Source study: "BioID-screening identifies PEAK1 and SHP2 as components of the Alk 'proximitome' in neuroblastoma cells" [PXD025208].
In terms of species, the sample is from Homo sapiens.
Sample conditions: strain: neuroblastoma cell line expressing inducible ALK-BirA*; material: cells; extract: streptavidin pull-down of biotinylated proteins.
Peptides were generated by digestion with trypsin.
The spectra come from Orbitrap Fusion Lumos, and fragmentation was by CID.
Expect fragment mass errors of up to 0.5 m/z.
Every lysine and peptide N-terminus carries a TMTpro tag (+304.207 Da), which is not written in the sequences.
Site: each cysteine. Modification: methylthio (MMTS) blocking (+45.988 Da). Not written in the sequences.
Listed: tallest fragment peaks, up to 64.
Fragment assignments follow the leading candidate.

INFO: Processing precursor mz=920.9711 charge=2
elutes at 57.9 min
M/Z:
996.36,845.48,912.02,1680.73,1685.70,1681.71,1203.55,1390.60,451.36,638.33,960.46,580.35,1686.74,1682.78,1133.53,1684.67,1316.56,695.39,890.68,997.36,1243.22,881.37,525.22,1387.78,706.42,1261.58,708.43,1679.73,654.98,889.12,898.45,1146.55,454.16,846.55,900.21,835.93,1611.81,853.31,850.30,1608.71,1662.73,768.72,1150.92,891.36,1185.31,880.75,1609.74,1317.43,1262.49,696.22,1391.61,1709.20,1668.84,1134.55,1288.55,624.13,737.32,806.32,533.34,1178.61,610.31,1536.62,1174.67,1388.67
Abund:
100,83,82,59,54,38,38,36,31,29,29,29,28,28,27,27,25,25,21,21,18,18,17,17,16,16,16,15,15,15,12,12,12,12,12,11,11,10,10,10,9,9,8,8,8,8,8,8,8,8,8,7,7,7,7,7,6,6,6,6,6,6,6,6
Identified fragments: [(451.36, "y1 +K"), (580.35, "y2 +E"), (708.43, "y3 +Q"), (845.48, "y4 +H"), (960.46, "y5 +D"), (1146.55, "y6 +W"), (1203.55, "y7 +G"), (1316.56, "y8 +L"), (1387.78, "y9 +A"), (454.16, "b1 +C"), (525.22, "b2 +A"), (638.33, "b3 +L"), (695.39, "b4 +G"), (881.37, "b5 +W"), (996.36, "b6 +D"), (1133.53, "b7 +H"), (1261.58, "b8 +Q"), (1390.60, "b9 +E"), (610.31, "a3"), (912.02, "parent-H2O^2"), (696.22, "b4 isotope"), (846.55, "y4 isotope"), (997.36, "b6 isotope"), (1134.55, "b7 isotope"), (1262.49, "b8 isotope"), (1317.43, "y8 isotope"), (1388.67, "y9 isotope"), (1391.61, "b9 isotope")]
Suggested sequence: CALGWDHQEK
Match probability: 99%
PTMs: only the fixed ones; Molecular formula: C68[13C]14H127N17[15N]4O22S2; Theoretical neutral mass: 1839.9257 Da; Mass error: +1.1 ppm; Intensity explained: 58%; Backbone bonds with an ion: 9 of 9; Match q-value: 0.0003; Protein match: Src substrate cortactin (CTTN, Q14247); Residues: 246-255; Observed mass: 1839.928 Da; Order taken from the database: none